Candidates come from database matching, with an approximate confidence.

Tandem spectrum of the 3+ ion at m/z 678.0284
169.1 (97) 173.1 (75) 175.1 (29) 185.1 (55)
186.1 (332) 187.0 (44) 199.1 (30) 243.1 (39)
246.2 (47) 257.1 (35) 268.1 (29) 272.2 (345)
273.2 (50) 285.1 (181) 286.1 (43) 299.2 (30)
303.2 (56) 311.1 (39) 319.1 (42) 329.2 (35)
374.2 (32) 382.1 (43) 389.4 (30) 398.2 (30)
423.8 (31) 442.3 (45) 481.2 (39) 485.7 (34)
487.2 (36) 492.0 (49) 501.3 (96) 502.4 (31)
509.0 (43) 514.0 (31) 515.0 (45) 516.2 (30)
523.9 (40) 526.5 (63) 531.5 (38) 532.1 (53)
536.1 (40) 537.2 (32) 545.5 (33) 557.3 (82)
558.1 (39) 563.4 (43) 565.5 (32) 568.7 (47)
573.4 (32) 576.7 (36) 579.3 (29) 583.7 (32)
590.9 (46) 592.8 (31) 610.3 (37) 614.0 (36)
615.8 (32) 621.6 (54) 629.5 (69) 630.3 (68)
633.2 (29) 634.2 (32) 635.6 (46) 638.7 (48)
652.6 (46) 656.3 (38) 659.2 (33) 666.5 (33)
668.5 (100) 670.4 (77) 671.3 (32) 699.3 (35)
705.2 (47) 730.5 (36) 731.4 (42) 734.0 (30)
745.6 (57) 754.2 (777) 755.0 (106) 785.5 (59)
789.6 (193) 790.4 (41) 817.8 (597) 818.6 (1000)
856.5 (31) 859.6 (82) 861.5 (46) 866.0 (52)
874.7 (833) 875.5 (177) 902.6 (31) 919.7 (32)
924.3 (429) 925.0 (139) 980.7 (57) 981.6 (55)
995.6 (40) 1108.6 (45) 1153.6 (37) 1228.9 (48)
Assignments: {"y1": 175.1, "y13++": 754.2, "y14++": 789.6, "y15++": 817.8, "y16++": 874.7, "y17++": 924.3, "b2": 186.1, "b3": 285.1, "b4": 398.2, "b11++": 557.3, "b2-NH3": 169.1, "a3": 257.1}
Best candidate: GQVLGAPTQFNPSGIAYRR (confident)
Error: -0.8 ppm
Matched intensity: 40%
Bonds covered: 7 of 18
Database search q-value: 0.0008
Protein: Extracellular solute-binding protein family 1 (Ccel_2112, B8I424)
Taxon: Ruminiclostridium cellulolyticum
Residues the ladder does not order: G1-Q2, P7-N11, P12-R18

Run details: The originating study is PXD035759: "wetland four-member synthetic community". Sample details: organism: Ruminiclostridium cellulolyticum + Desulfovibrio vulgaris + Methanospirillum hungatei + Methanosaeta concilii; strain: H10 + Hildenborough + JF-1 + GP6; material: cells (quad-culture cell pellet); medium: modified VM medium with 10 g/L cellulose. The proteins were cleaved with trypsin. Measured on LTQ Orbitrap Elite (HCD). The fragment scans are low resolution (about ±0.5 m/z).